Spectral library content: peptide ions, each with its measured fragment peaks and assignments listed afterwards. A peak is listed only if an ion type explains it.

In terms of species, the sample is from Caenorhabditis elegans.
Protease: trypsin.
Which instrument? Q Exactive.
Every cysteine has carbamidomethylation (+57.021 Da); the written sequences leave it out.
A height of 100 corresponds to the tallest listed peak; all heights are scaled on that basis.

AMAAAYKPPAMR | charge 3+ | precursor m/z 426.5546
```
- 136.076 | 99 immonium Y
- 175.090 | 48 a2
- 203.085 | 27 b2
- 214.118 | 28 internal AAA
- 274.121 | 5 b3
- 292.166 | 20 internal YK
- 474.246 | 11 y4
- 538.283 | 16 y10(2+)
- 571.303 | 100 y5
- 699.394 | 7 y6
- 862.448 | 5 y7
```
Probability correct: 0.99

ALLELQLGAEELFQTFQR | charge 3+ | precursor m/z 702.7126
```
- 157.133 | 17 a2
- 175.119 | 33 y1
- 185.128 | 20 b2
- 242.149 | 16 internal LQ
- 259.092 | 14 internal EE
- 276.134 | 11 internal FQ
- 298.212 | 12 b3
- 303.178 | 10 y2
- 353.182 | 12 internal ELQ-H2O
- 371.192 | 7 internal ELQ
- 427.253 | 18 b4
- 450.245 | 33 y3
- 540.340 | 16 b5
- 551.292 | 67 y4
- 661.337 | 11 y5-H2O
- 662.327 | 16 y5-NH3
- 668.395 | 18 b6
- 679.351 | 75 y5
- 781.481 | 12 b7
- 826.421 | 100 y6
- 939.505 | 24 y7
- 1068.549 | 17 y8
- 1167.626 | 14 b11
- 1325.639 | 14 y11
```
Probability correct: 0.99

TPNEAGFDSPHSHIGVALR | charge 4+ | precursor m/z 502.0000
```
- 171.112 | 20 a2
- 175.119 | 31 y1
- 199.108 | 11 b2
- 212.102 | 14 internal PN
- 216.098 | 11 internal NE-CO
- 235.120 | 15 internal PH
- 244.092 | 18 internal NE
- 341.144 | 12 internal PNE
- 359.240 | 29 y3
- 362.876 | 17 y10(3+)
- 391.885 | 11 y11(3+)
- 442.194 | 14 b4
- 458.311 | 22 y4
- 469.208 | 10 internal PNEAG
- 476.741 | 20 y18(4+)
- 495.285 | 29 y9(2+)
- 515.330 | 100 y5
- 534.807 | 15 y10-H2O(2+)
- 543.811 | 41 y10(2+)
- 570.252 | 12 b6
- 587.330 | 17 y11(2+)
- 628.418 | 16 y6
- 746.882 | 28 y14(2+)
- 765.470 | 17 y7
- 782.405 | 14 y15(2+)
- 852.516 | 25 y8
```
Probability correct: 0.99

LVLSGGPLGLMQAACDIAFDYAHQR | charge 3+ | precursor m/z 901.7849
```
- 201.123 | 8 internal LS
- 213.160 | 100 b2
- 260.106 | 7 internal MQ
- 303.177 | 20 y2
- 326.244 | 11 b3
- 440.236 | 22 y3
- 511.274 | 25 y4
- 674.333 | 48 y5
- 789.361 | 33 y6
- 898.894 | 23 y15(2+)
- 936.428 | 30 y7
- 955.430 | 10 y16(2+)
- 983.937 | 33 y17(2+)
- 1007.470 | 52 y8
- 1117.532 | 20 y20(2+)
- 1120.551 | 36 y9
- 1146.033 | 25 y21(2+)
- 1189.558 | 48 y22(2+)
- 1246.088 | 23 y23(2+)
- 1395.617 | 45 y11
- 1466.639 | 33 y12
- 1537.684 | 21 y13
- 1665.738 | 9 y14
- 1796.773 | 19 y15
```
Probability correct: 0.99

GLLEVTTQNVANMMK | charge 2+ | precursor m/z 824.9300
```
- 129.102 | 13 y1-H2O
- 147.113 | 35 y1
- 171.112 | 54 b2
- 278.153 | 12 y2
- 284.197 | 44 b3
- 409.193 | 11 y3
- 413.239 | 38 b4
- 523.235 | 35 y4
- 594.270 | 20 y5
- 807.388 | 20 y7
- 1036.484 | 47 y9
- 1137.537 | 100 y10
- 1365.650 | 15 y12
```
Probability correct: 0.90